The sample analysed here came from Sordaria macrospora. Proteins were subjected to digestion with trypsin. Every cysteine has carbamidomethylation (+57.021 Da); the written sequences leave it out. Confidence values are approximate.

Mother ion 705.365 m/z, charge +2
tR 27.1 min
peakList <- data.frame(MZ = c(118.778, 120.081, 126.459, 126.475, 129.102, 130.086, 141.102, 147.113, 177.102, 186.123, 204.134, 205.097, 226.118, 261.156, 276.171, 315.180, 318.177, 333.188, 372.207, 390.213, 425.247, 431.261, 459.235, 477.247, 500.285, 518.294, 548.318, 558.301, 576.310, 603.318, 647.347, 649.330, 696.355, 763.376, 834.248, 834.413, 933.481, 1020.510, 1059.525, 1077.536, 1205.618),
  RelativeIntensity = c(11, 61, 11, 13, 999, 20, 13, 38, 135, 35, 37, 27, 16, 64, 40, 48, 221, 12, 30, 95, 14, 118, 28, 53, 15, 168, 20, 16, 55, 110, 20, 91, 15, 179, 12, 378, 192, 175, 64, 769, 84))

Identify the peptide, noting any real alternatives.
- GFKGSVANMSLGGGK: 0.99

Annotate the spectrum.
147.113 is y1, 204.134 is y2, 261.156 is y3, 318.177 is y4, 431.261 is y5, 518.294 is y6, 649.330 is y7, 763.376 is y8, 834.413 is y9, 933.481 is y10, 1020.510 is y11, 1077.536 is y12, 1205.618 is y13, 603.318 is y13^2, 205.097 is b2, 333.188 is b3, 390.213 is b4, 477.247 is b5, 576.310 is b6, 647.347 is b7, 129.102 is y1-18, 130.086 is y1-17, 186.123 is y2-18, 500.285 is y6-18, 1059.525 is y12-18, 315.180 is b3-18, 372.207 is b4-18, 459.235 is b5-18, 558.301 is b6-18, 177.102 is a2, 548.318 is a6, 696.355 is parent-18^2, 276.171 is int(FK), 120.081 is immonium F

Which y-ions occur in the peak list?
y1, y2, y3, y4, y5, y6, y7, y8, y9, y10, y11, y12 and y13.

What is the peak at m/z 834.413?
It is y9 at m/z 834.413: the last 9 residues (ANMSLGGGK), charge 1+.

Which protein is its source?
Uncharacterized protein (SMACR_01351, A0A8S8ZR45), residues 285 to 299.

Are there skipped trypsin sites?
Total missed: 1 (after K3).